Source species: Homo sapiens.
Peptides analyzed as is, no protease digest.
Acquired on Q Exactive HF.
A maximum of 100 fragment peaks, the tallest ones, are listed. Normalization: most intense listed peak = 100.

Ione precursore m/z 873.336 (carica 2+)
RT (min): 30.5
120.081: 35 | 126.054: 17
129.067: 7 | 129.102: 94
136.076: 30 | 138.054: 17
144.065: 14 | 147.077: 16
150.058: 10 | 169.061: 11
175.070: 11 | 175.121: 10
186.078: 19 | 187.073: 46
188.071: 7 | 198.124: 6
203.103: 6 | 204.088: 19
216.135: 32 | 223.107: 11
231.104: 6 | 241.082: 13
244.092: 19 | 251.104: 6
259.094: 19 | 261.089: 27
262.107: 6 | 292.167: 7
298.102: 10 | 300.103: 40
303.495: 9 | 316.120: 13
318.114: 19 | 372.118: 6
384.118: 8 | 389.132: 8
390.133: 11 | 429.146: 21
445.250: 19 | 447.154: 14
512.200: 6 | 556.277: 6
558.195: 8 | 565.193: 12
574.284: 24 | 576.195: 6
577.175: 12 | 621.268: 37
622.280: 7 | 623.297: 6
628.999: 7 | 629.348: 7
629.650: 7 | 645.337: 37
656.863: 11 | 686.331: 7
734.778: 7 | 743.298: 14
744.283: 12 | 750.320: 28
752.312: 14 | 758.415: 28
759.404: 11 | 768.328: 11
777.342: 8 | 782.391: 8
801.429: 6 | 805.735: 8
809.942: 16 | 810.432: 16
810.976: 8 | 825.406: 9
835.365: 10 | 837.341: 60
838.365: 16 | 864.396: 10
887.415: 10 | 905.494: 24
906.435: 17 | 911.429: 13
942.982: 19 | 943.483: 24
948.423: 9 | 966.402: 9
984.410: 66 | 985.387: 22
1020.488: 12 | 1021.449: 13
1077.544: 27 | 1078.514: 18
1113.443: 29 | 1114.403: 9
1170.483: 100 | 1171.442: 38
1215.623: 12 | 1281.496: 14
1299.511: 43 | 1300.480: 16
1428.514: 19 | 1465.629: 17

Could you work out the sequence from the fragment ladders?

The precursor at m/z 873.336 with charge 2+ has a neutral mass of 1744.657 Da.

y ladder as read from the C-terminus, with water plus a proton (19.018) as the base:
y1 150.058: +131.040 = M
y ion 621.268: +471.210 = an unread stretch
y ion 750.320: +129.052 = E
y ion 837.341: +87.021 = S
y ion 984.410: +147.069 = F
y ion 1113.443: +129.033 = E
y ion 1170.483: +57.040 = G
y ion 1299.511: +129.028 = E
Subtracting the last y ion from MH+: 446.15 = an unread stretch

b ions, from the N-terminus, starting at a proton (1.007):
b ion 187.073: +186.066 = a gap that fits W, or A + D, or E + G (order open)
b ion 318.114: +131.041 = M
b ion 447.154: +129.040 = E
b ion 576.195: +129.041 = E

So far the sequence reads {186.066}MEEGEFSE{471.210}M, with masses in place of the unread parts.

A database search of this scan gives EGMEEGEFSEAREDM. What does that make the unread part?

186.066 = EG (calculated 186.064)
471.210 = ARED (calculated 471.208)
The peptide's calculated mass is 1744.656 Da.

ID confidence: very strong
Matched peaks:
* 150.06 = y1
* 621.27 = y5
* 750.32 = y6
* 837.34 = y7
* 984.41 = y8
* 1113.44 = y9
* 1170.48 = y10
* 1299.51 = y11
* 187.07 = b2
* 318.11 = b3
* 447.15 = b4
* 576.20 = b5
* 966.40 = y8-H2O
* 1281.50 = y11-H2O
* 169.06 = b2-H2O
* 300.10 = b3-H2O
* 429.15 = b4-H2O
* 558.20 = b5-H2O
* 390.13 = internal MEE
* 120.08 = imm F